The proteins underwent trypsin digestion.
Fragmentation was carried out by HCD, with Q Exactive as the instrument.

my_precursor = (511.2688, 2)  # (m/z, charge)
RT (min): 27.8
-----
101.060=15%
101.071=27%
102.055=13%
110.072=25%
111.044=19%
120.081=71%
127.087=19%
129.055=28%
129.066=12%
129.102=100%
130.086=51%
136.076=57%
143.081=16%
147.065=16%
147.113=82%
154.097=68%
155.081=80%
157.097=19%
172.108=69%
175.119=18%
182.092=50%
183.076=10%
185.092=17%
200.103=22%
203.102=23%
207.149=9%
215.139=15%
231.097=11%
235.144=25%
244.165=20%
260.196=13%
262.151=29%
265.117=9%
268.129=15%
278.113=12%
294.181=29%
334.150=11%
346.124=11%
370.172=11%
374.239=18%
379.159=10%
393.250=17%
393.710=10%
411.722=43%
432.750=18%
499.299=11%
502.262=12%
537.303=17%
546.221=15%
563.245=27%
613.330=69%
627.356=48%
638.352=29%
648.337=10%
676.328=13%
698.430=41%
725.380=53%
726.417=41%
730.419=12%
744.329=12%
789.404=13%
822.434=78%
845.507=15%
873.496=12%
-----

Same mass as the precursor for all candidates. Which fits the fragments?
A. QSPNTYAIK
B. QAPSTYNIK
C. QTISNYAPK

B, which is QAPSTYNIK.

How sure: almost certain
Peak annotations:
y1: 147.113
y2: 260.196
y3: 374.239
y4: 537.303
y5: 638.352
y6: 725.380
y7: 822.434
y7^2+: 411.722
b2: 200.103
y1-H2O: 129.102
y1-NH3: 130.086
b2-H2O: 182.092
b2-NH3: 183.076
b7-H2O: 744.329
a1: 101.071
a2: 172.108
precursor-H2O^2+: 502.262
TYN internal: 379.159
PSTYN internal: 563.245
PSTYNI internal: 676.328
immonium Y: 136.076